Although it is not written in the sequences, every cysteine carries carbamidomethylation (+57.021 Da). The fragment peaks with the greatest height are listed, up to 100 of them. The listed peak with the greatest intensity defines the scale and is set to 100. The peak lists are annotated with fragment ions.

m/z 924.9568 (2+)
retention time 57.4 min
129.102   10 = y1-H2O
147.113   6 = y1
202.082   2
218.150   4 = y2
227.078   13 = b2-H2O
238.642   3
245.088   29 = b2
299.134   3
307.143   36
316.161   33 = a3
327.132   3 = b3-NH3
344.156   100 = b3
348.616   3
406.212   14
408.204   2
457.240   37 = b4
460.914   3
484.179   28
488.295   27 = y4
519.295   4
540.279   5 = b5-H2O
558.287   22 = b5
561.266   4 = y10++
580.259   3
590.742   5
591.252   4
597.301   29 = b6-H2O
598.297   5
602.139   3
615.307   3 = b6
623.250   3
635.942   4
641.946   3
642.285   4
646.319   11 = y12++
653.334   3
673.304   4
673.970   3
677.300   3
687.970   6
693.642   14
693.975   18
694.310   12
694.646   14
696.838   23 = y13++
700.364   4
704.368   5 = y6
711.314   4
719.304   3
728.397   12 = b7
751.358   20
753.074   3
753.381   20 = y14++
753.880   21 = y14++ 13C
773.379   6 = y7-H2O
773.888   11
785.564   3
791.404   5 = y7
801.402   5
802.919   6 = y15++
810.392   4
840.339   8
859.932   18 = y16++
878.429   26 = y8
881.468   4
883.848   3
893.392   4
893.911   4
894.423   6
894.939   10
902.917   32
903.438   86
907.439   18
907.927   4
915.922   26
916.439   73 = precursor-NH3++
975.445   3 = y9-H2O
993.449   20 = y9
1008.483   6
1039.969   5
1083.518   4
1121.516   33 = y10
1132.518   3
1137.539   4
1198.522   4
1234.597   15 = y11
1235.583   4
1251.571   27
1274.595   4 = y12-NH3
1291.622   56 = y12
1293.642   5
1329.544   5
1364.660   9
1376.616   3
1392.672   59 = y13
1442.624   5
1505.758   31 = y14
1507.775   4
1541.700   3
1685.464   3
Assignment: [+43.0058]-SNVLTGLQDSSTDNRAK [confident]
Modified residues: carbamylation on the N-terminus
Formula: C73H125N25O31
Mass error: +0.9 ppm
Protein: E3 SUMO-protein ligase CBX4 (CBX4, O00257)
Location: 90-106

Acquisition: Sample source (organism): Homo sapiens. Experimental condition: strain: U2OS; extract: His10-SUMO-2 conjugate purification (denaturing). Proteolytic enzyme: trypsin. Fragmented by HCD.